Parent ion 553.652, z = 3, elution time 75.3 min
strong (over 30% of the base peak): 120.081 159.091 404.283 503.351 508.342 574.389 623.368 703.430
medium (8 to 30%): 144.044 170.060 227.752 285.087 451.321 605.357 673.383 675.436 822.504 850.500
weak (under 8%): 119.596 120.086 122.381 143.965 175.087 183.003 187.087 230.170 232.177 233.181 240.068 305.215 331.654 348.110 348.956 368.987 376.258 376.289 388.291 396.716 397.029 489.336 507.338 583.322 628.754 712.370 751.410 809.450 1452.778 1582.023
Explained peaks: 451.321 = y1; 508.342 = y2; 623.368 = y3; 809.450 = y4; 404.283 = b1; 503.351 = b2; 574.389 = b3; 703.430 = b4; 850.500 = b5; 605.357 = y3-H2O; 396.716 = y4-NH3++; 376.289 = a1; 675.436 = a4; 822.504 = a5; 120.081 = F immonium; 159.091 = W immonium; 305.215 = tag ion
Peptide: (tmtpro)-VVAEFWDGK(tmtpro) - confident
Modifications: a TMTpro tag on the N-terminus and a TMTpro tag on K9
Monoisotopic mass: 1657.9325 Da
Explained intensity: 77%
Bond coverage: 8 of 8
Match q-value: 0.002
Taxon: Homo sapiens
Neutral mass: 1657.934 Da
Residues whose order the peaks leave open: none

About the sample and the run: The sample material stems from Homo sapiens. The sample: material: cells. Cleavage enzyme: trypsin. Fragment ions were generated by HCD.